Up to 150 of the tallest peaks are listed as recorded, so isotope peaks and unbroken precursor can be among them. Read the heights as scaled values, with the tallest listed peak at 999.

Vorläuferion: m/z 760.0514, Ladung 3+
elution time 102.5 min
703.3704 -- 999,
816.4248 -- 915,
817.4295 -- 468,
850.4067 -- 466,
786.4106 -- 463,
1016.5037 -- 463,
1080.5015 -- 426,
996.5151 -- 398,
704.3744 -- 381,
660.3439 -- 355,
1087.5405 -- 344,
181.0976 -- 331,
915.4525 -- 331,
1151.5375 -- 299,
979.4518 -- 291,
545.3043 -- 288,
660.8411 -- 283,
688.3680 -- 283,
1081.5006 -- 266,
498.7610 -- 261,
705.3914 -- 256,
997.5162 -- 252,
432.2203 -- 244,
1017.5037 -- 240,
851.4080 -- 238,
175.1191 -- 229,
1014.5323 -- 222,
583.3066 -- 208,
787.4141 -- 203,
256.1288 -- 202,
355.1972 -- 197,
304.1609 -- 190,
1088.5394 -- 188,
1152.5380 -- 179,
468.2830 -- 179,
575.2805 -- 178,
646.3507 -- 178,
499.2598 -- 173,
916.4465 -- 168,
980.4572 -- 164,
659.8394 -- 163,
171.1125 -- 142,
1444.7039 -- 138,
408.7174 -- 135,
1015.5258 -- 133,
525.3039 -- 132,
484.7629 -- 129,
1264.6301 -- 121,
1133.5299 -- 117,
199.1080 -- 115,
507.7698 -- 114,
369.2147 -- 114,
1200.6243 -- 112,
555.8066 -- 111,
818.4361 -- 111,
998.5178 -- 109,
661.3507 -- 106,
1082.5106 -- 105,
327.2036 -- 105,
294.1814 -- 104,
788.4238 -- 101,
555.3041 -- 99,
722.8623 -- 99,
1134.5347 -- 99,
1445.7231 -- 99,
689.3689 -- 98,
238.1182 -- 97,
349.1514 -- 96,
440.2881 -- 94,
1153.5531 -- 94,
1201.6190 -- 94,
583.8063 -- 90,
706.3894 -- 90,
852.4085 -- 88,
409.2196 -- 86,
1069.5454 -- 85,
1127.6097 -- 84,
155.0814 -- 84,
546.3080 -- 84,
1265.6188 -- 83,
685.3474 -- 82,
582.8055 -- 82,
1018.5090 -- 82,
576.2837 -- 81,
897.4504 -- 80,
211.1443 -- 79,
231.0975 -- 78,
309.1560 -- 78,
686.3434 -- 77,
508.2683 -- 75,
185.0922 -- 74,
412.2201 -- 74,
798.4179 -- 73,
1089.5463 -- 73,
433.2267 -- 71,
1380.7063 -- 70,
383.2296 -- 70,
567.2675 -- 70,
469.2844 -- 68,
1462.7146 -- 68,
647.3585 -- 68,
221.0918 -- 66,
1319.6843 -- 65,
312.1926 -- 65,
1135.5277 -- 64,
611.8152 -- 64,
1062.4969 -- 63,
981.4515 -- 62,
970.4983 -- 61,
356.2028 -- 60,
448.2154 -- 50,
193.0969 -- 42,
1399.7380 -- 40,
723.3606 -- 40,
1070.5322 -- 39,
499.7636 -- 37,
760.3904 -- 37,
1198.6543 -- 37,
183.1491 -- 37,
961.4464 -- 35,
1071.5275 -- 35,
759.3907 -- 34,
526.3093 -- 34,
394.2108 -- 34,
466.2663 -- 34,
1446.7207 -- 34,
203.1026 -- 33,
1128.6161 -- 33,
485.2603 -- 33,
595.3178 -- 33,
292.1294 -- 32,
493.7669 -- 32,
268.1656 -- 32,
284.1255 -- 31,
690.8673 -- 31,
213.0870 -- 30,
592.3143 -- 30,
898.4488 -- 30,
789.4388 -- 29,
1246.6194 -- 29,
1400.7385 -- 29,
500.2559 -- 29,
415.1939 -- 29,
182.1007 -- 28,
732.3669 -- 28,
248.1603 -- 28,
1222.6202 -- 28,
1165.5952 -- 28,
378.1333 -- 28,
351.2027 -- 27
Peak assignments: 175.12: y1, 304.16: y2, 432.22: y3, 545.30: y4, 646.35: y5, 703.37: y6, 850.41: y7, 979.45: y8, 1080.50: y9, 1151.54: y10, 1264.63: y11, 1462.71: y13, 211.14: b2, 369.21: b4, 468.28: b5, 525.30: b6, 688.37: b7, 816.42: b8, 1014.53: b10, 1127.61: b11, 1198.65: b12, 415.19: y3-17, 786.41: y7-64, 915.45: y8-64, 961.45: y8-18, 1016.50: y9-64, 1062.50: y9-18, 1087.54: y10-64, 1133.53: y10-18, 567.27: y10-18(2+), 1200.62: y11-64, 1246.62: y11-18, 1444.70: y13-18, 722.86: y13-18(2+), 351.20: b4-18, 798.42: b8-18, 996.52: b10-18, 183.15: a2, 440.29: a5, 171.11: AV internal, 181.10: PT-18 internal, 185.09: PS internal, 193.10: GY-28 internal, 199.11: PT internal, 203.10: TE-28 internal, 213.09: TE-18 internal, 221.09: GY internal, 231.10: TE internal, 238.12: PSA-18 internal, 256.13: PSA internal, 292.13: YQ internal, 294.18: PTL-18 internal, 312.19: PTL internal, 349.15: GYQ internal, 355.20: PSAV internal, 378.13: TEM(ox) internal, 383.23: PTLA internal, 412.22: PSAVG internal, 575.28: PSAVGY internal, 182.10: PT-18 internal 13C, 356.20: PSAV internal 13C, 433.23: y3 13C, 469.28: b5 13C, 526.31: b6 13C, 546.31: y4 13C, 576.28: PSAVGY internal 13C, 647.36: y5 13C, 689.37: b7 13C, 704.37: y6 13C, 723.36: y13-18(2+) 13C, 787.41: y7-64 13C, 788.42: y7-64 13C2, 817.43: b8 13C, 818.44: b8 13C2, 851.41: y7 13C, 852.41: y7 13C2, 980.46: y8 13C, 997.52: b10-18 13C, 998.52: b10-18 13C2, 1017.50: y9-64 13C, 1018.51: y9-64 13C2, 1081.50: y9 13C, 1082.51: y9 13C2, 1088.54: y10-64 13C, 1089.55: y10-64 13C2, 1128.62: b11 13C, 1134.53: y10-18 13C, 1152.54: y10 13C, 1201.62: y11-64 13C
First choice: IPSAVGYQPTLATEM(ox)GTLQER
P(correct): 0.98
Alternatives: none
Modifications: oxidation on M15
Molecular formula: C98H160N26O34S
Monoisotopic mass: 2277.1311 Da
Intensity explained: 74%
Bonds covered: 17 of 20
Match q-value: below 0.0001
Protein: ATP synthase subunit beta (atpD, Q6MGM7)
Residues: 268-288
Taxon: Bdellovibrio bacteriovorus

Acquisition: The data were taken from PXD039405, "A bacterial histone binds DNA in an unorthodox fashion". Recorded for this sample: organism: Bdellovibrio bacteriovorus; material: cells; extract: whole cell extract; method: Q Exactive, HCD, 120 min gradient. Digestion was done with trypsin. Peptide fragmentation: HCD.